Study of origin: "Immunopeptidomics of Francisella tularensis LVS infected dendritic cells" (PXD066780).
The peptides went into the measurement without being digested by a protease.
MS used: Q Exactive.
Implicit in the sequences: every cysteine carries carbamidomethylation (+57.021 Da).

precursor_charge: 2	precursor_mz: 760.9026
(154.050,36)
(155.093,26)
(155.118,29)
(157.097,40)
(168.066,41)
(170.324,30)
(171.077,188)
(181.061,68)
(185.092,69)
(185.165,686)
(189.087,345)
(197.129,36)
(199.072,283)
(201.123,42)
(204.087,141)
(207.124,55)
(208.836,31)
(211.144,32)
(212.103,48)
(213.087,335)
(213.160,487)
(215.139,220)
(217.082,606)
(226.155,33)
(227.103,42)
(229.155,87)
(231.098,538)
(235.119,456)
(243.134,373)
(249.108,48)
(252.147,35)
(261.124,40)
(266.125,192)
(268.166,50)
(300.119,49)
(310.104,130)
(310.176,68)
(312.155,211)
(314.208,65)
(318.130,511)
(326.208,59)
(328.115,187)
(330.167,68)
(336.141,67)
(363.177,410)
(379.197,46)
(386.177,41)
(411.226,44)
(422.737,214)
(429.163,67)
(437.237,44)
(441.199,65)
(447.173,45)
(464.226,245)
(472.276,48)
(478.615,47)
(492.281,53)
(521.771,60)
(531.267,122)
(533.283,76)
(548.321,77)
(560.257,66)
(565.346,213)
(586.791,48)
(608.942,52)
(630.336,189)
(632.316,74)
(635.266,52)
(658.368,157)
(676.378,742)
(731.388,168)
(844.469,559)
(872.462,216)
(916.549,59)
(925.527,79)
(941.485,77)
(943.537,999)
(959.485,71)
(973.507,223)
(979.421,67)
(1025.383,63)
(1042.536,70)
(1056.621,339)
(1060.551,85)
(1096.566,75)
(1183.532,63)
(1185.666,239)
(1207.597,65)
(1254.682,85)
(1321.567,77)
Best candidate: LVTPHQPAVLESET
Estimated confidence: 99%
Modifications: none; Elemental formula: C67H109N17O23; Calculated monoisotopic mass: 1519.7882 Da; Share of listed intensity explained: 71%; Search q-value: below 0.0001; Taxon: Mus musculus; Residues the ladder does not order: L1-V2, P4-H5, P7-A8, E13-T14
Annotated peaks: b9 943.537, b6 676.378, a2 185.165, ES internal 217.082, b8 844.469, y2-18 231.098, y3-18 318.130, b2 213.160, PH internal 235.119, PHQ internal 363.177, LE internal 243.134, ES-28 internal 189.087, b10 1056.621, ES-18 internal 199.072, TPHQ internal 464.226, b11 1185.666, LE-28 internal 215.139, b8^2 422.737, LES-18 internal 312.155, HQ internal 266.125, PHQPAV internal 630.336, b6-18 658.368, PHQPA internal 531.267, b12-18 1254.682, b9-18 925.527, b5 548.321, LES internal 330.167, y3 336.141, y5-18 560.257, y11 1207.597, b3 314.208, PH-28 internal 207.124, PAV internal 268.166, b9^2 472.276, y2 249.108, y4-18 447.173, VT internal 201.123